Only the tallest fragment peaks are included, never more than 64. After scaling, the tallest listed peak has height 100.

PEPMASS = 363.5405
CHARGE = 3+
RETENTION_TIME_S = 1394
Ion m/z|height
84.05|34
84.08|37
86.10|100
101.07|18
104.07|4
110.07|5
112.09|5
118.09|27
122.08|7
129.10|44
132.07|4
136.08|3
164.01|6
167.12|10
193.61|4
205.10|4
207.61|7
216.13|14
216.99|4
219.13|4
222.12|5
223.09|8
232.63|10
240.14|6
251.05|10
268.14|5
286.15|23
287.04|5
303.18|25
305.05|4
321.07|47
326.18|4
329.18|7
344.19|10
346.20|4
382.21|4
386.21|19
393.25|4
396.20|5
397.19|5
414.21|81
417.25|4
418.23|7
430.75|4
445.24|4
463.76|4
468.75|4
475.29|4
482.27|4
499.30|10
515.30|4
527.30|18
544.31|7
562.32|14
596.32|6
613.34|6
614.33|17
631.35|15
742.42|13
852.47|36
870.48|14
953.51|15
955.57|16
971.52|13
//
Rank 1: REQLSKQTV [secure, 99%]
Chemical formula: C45H81N15O16
Calculated monoisotopic mass: 1087.5986 Da
Error: +1.0 ppm
Protein match: cGMP-dependent protein kinase 2 (PRKG2, Q13237)
Residues: 55-63
Species: Homo sapiens
Observed mass: 1087.600 Da
Fragment annotation:
ion	m/z
imm. E-H2O	84.05
imm. K-NH3	84.08
imm. L/I	86.10
imm. Q	101.07
imm. R-NH3	112.09
y1	118.09
b3++	207.61
internal SK	216.13
y2	219.13
b2-H2O	268.14
b2	286.15
internal SKQ-H2O	326.18
y3-H2O	329.18
internal SKQ	344.19
a3	386.21
b3-H2O	396.20
b3-NH3	397.19
b3	414.21
internal SKQT	445.24
y4	475.29
a4	499.30
b4	527.30
y5-H2O	544.31
y5	562.32
b5-H2O	596.32
b5	614.33
b6	742.42
b7-H2O	852.47
b7	870.48
b8-H2O	953.51
b8	971.52

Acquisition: The sample originates from Homo sapiens. Sample details: extract: MHC class I immunoprecipitated peptides. Was there a digestion step? No, the peptides were measured without protease treatment. MS/MS acquired on orbitrap.